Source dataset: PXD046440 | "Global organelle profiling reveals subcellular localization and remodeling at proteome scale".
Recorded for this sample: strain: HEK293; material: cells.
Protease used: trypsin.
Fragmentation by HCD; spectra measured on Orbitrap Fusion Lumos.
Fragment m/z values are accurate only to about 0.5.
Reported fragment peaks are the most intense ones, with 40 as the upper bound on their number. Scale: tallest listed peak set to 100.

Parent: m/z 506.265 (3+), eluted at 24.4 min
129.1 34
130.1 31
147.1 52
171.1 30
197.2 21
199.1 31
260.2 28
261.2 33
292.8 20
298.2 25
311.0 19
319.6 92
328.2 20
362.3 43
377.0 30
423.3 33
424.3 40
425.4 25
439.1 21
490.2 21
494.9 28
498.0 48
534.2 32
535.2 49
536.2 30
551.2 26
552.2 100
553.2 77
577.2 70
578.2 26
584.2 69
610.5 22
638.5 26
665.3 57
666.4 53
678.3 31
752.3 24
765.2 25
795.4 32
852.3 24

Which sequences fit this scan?
* GPFHILSSTSQTNK | 99%

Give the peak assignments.
y1-H2O: 129.1
y1: 147.1
y2: 261.2
y3: 362.3
b7++: 377.0
b4: 439.1
y4: 490.2
b5-H2O: 534.2
b5: 552.2
y5: 577.2
b6: 665.3
y6: 678.3
b7: 752.3
y7: 765.2
y8: 852.3

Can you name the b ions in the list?
b4, b5, b6 and b7.

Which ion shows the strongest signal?
m/z 552.2 is due to b5, that is, the first 5 residues (GPFHI), charge 1+.

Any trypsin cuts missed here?
None.